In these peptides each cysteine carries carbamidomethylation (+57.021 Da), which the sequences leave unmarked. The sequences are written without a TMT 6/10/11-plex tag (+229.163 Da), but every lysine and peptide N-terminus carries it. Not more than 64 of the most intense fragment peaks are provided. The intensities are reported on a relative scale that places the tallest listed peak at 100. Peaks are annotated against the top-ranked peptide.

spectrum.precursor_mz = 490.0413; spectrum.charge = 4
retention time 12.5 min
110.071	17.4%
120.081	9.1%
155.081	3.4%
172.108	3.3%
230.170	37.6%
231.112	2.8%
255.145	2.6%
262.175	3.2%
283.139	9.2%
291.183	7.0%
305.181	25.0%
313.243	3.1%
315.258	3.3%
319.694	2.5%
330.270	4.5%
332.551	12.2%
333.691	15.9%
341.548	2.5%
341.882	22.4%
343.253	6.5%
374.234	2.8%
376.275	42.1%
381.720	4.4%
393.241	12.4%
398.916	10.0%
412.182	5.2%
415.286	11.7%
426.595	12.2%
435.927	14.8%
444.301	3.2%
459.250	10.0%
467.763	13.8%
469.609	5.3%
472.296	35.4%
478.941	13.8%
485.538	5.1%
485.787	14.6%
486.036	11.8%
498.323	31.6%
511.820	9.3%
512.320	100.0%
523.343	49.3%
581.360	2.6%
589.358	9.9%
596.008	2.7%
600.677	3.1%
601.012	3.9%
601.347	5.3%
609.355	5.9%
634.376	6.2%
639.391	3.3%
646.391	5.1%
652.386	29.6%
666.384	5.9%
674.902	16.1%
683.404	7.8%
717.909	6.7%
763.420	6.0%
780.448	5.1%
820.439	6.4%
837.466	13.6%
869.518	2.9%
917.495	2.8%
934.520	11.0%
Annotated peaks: 376.28 = y1 +K; 523.34 = y2 +F; 262.18 = y2++; 652.39 = y3 +E; 780.45 = y4 +Q; 837.47 = y5 +G; 934.52 = y6 +P; 467.76 = y6++; 646.39 = y7++ +K; 674.90 = y8++ +G; 343.25 = b1 +I; 472.30 = b2 +E; 609.36 = b3 +H; 305.18 = b3++; 333.69 = b4++ +G; 512.32 = b5++ +K; 341.88 = b5+++; 374.23 = b6+++ +P; 589.36 = b7++ +G; 393.24 = b7+++; 435.93 = b8+++ +Q; 717.91 = b9++ +E; 478.94 = b9+++; 634.38 = y3-H2O; 763.42 = y4-NH3; 381.72 = y4-H2O++; 820.44 = y5-NH3; 917.50 = y6-NH3; 459.25 = y6-NH3++; 315.26 = a1; 444.30 = a2; 581.36 = a3; 485.54 = precursor-H2O++++; 485.79 = precursor-NH3++++; 155.08 = int. PG; 283.14 = int. PGQ; 412.18 = int. PGQE; 415.29 = int. GK; 110.07 = Imm-H; 120.08 = Imm-F; 230.17 = whole tag; 486.04 = precursor-NH3++++ isotope
Ranked matches:
* IEHGKPGQEFK (prob. 0.99)
Modifications: only the fixed ones; Formula: C81[13C]12H148N19[15N]3O23; Monoisotopic mass: 1956.1401 Da; Precursor mass error: -2.1 ppm; Explained intensity: 81%; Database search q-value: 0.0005; Protein: Dolichyl-phosphate-mannose--protein mannosyltransferase (CTHT_0059600, G0SET1); Position in protein: 464-474; Neutral mass: 1956.136 Da; Residues the ladder does not order: none

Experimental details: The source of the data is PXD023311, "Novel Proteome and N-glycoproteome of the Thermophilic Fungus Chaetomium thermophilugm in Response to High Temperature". Taxonomy: Thermochaetoides thermophila. Experimental condition: strain: CGMCC 3.17990; material: mycelium; medium: CCM medium; time: 3 days growth; temperature: 30, 50 and 55 °C mixed in one TMT set; fraction: 5. Enzymatic digestion was performed using trypsin. The spectra come from Q Exactive Plus, and fragmentation was by HCD.